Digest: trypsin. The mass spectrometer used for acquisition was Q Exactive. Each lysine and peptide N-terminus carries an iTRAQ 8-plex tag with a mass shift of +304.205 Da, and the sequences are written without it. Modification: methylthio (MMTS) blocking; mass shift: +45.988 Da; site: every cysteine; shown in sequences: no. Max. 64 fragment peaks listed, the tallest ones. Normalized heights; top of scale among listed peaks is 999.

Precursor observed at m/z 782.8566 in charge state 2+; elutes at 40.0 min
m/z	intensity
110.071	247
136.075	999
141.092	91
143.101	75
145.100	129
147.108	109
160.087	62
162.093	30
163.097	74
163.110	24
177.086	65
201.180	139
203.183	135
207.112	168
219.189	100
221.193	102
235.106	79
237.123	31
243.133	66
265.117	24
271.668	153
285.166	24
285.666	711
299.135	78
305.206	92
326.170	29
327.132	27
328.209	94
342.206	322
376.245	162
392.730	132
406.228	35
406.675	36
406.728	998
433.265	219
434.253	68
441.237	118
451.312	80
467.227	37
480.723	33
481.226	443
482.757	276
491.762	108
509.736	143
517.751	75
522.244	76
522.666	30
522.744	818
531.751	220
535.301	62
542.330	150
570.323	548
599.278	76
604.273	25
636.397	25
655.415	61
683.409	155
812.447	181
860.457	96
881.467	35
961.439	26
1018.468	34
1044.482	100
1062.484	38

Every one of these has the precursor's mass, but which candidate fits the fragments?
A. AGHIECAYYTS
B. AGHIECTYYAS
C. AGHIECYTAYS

B, AGHIECTYYAS. Series b and y, matched ions: 9 for A, 11 for B and 9 for C.

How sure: 99%
Ion assignments:
imm(Y)	136.075
b5++	406.728
b7-H2O++	522.744
b3+	570.323
b6++	481.226
imm(H)	110.071
b7++	531.751
b2+	433.265
b5+	812.447
int(YA-CO)	207.112
b1+	376.245
b4+	683.409
a3+	542.330
b7-H2O+	1044.482
int(YA)	235.106
int(YY-CO)	299.135
int(IE)	243.133
y2+	177.086
a4+	655.415
b7+	1062.484
int(TY-CO)	237.123
int(YY)	327.132
b6+	961.439
b8-H2O++	604.273
int(TY)	265.117